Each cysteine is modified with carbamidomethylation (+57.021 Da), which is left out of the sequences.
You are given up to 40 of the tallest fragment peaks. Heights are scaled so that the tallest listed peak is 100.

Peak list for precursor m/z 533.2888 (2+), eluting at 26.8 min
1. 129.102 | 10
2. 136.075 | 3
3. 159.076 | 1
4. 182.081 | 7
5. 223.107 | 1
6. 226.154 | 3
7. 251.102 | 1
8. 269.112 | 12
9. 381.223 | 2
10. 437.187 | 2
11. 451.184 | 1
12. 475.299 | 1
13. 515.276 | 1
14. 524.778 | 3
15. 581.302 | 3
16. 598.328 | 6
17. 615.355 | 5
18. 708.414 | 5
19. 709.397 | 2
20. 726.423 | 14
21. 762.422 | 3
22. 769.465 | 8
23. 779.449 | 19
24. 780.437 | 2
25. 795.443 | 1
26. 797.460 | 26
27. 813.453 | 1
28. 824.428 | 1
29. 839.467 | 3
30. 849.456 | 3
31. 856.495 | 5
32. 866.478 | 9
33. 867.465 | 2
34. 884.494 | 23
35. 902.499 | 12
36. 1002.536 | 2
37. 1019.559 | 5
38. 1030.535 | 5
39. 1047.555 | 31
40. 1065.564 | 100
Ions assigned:
136.075  Y immonium
159.076  int(AS)
182.081  y1
251.102  y2-H2O
269.112  y2
381.223  b3-NH3
524.778  prec-NH3^2+
581.302  b5-NH3
598.328  b5
708.414  b6-H2O
709.397  b6-NH3
726.423  b6
769.465  a7
779.449  b7-H2O
780.437  b7-NH3
797.460  b7
824.428  y7
856.495  a8
866.478  b8-H2O
867.465  b8-NH3
884.494  b8
1065.564  prec
Plausible peptides:
- QLRAEKASY - very high
Chemical formula: C46H76N14O15; Calculated mass: 1064.5615 Da; Precursor error: +1.5 ppm; Source protein: Nuclear mitotic apparatus protein 1 (NUMA1, Q14980)

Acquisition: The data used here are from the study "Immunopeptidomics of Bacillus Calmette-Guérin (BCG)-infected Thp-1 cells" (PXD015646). Sample details: organism: Homo sapiens infected with Mycobacterium bovis BCG; strain: THP-1; material: macrophage-like cells (PMA-differentiated); treatment: infection with BCG-GFP; extract: HLA class I-bound peptides (W6/32 immunoprecipitation); fraction: pooled odd HPLC fractions. The peptides were analyzed without enzymatic digestion. The instrument in this experiment was Orbitrap Fusion Lumos.